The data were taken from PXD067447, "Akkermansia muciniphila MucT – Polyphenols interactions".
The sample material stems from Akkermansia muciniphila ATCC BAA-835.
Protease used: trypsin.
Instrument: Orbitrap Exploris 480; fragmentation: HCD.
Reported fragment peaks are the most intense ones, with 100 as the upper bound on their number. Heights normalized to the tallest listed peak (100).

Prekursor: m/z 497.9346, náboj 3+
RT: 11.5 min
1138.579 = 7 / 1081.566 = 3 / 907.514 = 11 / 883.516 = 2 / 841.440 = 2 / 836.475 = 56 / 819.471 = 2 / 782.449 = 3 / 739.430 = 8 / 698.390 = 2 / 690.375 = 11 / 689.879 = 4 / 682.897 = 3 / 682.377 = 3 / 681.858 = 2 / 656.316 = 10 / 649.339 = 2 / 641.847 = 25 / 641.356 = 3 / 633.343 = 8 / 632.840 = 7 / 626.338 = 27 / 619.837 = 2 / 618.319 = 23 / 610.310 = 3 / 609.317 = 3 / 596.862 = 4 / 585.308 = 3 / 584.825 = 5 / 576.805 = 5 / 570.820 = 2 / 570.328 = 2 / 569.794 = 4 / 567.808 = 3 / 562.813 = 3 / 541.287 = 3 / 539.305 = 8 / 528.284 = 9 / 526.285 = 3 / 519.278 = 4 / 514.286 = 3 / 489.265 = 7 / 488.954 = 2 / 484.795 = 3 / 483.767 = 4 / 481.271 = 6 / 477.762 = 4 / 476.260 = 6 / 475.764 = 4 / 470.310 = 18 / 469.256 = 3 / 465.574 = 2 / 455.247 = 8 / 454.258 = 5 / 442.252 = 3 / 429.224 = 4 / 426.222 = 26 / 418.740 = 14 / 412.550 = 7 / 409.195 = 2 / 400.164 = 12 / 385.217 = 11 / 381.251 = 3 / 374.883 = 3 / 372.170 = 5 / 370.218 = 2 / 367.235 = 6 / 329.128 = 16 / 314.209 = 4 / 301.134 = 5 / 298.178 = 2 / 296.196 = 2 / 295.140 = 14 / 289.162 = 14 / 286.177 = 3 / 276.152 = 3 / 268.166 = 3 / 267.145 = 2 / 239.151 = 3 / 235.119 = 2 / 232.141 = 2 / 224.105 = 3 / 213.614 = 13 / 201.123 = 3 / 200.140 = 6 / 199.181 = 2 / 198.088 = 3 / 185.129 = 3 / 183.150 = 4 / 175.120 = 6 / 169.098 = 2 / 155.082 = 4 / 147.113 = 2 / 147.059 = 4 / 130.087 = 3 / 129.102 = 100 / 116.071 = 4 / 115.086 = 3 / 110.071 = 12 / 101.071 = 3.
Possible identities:
  GAKPGC[+71.0371]APLSIHGGR - 90%
Chemical formula: C63H106N22O18S; Theoretical neutral mass: 1490.7776 Da; Explained intensity: 45%; Bonds covered: 13 of 14
Fragment matches: {"175.120": "y1 +R", "232.141": "y2 +G", "289.162": "y3 +G", "426.222": "y4 +H", "213.614": "y4^2", "539.305": "y5 +I", "626.338": "y6 +S", "739.430": "y7 +L", "370.218": "y7^2", "836.475": "y8 +P", "418.740": "y8^2", "907.514": "y9 +A", "454.258": "y9^2", "1081.566": "y10 +C[+71.0371]", "541.287": "y10^2", "1138.579": "y11 +G", "569.794": "y11^2", "618.319": "y12^2 +P", "412.550": "y12^3", "682.377": "y13^2 +K", "455.247": "y13^3", "656.316": "b7", "409.195": "y4-NH3", "609.317": "y6-NH3", "239.151": "b3-H2O", "169.098": "b4-NH3^2", "101.071": "a2", "296.196": "internal LSI-H2O", "298.178": "internal PLS", "314.209": "internal LSI", "329.128": "internal PGC[+71.0371]", "400.164": "internal PGC[+71.0371]A", "110.071": "immonium H"}